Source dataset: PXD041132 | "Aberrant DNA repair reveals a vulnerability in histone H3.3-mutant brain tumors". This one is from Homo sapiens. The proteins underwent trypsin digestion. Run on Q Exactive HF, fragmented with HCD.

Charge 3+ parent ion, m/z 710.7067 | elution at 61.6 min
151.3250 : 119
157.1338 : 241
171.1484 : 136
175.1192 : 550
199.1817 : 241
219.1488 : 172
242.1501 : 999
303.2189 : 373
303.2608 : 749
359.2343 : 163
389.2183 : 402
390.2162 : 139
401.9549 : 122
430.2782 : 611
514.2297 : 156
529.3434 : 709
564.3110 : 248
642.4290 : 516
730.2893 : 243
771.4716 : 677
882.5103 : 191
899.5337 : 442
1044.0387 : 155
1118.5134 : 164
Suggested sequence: GK(+56.03)FPDATETDLQELVAK(+56.03)R, very likely
Mods: propionylation on K2 and propionylation on K17; Chemical formula: C94H152N24O32; Order taken from the database: G1-K2, P4-L11, A16-K17
Fragment matches: 175.1192 y1 | 242.1501 b2 | 389.2183 b3 | 430.2782 y3 | 529.3434 y4 | 642.4290 y5 | 771.4716 y6 | 882.5103 y7-NH3 | 899.5337 y7